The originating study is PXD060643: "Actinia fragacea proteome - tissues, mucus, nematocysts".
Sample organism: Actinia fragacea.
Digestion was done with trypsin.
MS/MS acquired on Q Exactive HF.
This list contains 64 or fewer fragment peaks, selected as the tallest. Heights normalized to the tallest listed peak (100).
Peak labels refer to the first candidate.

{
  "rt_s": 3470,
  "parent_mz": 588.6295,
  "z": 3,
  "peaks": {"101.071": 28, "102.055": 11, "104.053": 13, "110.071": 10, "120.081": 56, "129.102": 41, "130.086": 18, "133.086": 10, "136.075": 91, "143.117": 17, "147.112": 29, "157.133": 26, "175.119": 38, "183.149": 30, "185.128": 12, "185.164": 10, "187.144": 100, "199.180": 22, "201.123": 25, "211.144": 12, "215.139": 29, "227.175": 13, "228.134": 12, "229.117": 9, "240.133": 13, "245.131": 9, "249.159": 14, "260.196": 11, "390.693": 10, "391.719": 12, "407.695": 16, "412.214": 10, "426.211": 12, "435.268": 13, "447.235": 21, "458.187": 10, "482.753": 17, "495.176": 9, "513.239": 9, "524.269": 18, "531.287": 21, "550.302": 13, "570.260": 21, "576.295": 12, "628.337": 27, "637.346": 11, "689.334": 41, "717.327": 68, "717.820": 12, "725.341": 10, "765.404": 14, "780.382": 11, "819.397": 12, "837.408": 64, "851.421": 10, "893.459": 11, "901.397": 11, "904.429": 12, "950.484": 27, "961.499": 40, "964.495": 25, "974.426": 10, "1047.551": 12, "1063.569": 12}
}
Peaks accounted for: 175.119 y1 +R; 435.268 y3 +FI; 550.302 y4 +D; 780.382 y6 +TE; 390.693 y6²⁺; 837.408 y7 +G; 950.484 y8 +L; 1047.551 y9 +P; 524.269 y9²⁺; 513.239 b5; 570.260 b6 +G; 717.327 b7 +F; 407.695 b8²⁺ +P; 819.397 y7-H2O; 689.334 a7; 102.055 imm. E; 120.081 imm. F
Match: GRPSDGFPLGTEDFIR
How sure: high, 99%
Alternatives: none found
Modifications: none
Calculated monoisotopic mass: 1762.8638 Da
Matched intensity: 32%
Bond coverage: 9 of 15
Source protein: Ankyrin repeat and MYND domain-containing protein 2-like (LOC116305670, A0A6P8IZY0)
Protein positions: 250-265
Residues whose order the peaks leave open: G1-D5, T11-E12, F14-I15